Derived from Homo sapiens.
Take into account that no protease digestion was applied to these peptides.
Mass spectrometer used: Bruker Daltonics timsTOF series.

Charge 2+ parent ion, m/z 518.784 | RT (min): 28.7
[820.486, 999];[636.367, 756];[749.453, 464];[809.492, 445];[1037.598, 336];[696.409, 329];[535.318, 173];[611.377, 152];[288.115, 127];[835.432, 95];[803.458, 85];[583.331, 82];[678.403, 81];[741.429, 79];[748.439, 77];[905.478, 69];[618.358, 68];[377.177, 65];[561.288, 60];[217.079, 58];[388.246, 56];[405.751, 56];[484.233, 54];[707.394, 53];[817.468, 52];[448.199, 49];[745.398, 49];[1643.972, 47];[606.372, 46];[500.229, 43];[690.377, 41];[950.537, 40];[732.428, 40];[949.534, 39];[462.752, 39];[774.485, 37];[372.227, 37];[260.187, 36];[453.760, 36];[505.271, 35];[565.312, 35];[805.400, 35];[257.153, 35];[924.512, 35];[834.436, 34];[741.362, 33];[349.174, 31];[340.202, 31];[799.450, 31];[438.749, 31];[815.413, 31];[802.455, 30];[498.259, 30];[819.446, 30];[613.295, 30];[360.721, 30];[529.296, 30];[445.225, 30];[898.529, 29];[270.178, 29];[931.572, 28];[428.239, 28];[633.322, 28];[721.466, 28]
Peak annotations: y2+ +KL (260.187), y3+ +Q (388.246), y4+ +F (535.318), y5+ +T (636.367), y6+ +I (749.453), y7+ +A (820.486), y8+ +E (949.534), b2+ +SE (217.079), b3+ +A (288.115), b8+ (905.478), y5-H2O+ (618.358), y6-NH3+ (732.428), y7-H2O+ (802.455), y7-NH3+ (803.458), b5-H2O+ (484.233), TFQ internal (377.177), TFQK internal (505.271), y8+ 13C (950.537)
Rank 1: SEAITFQKL - 0.99
Chemical formula: C47H77N11O15 | Monoisotopic mass: 1035.5601 Da | Explained intensity: 51% | Bond coverage: 8 of 8 | From protein: Calpain-2 catalytic subunit (CAPN2, P17655) | Residues: 250-258 | Protein's organism: Homo sapiens | Precursor neutral mass: 1035.553 Da | Residues the ladder does not order: none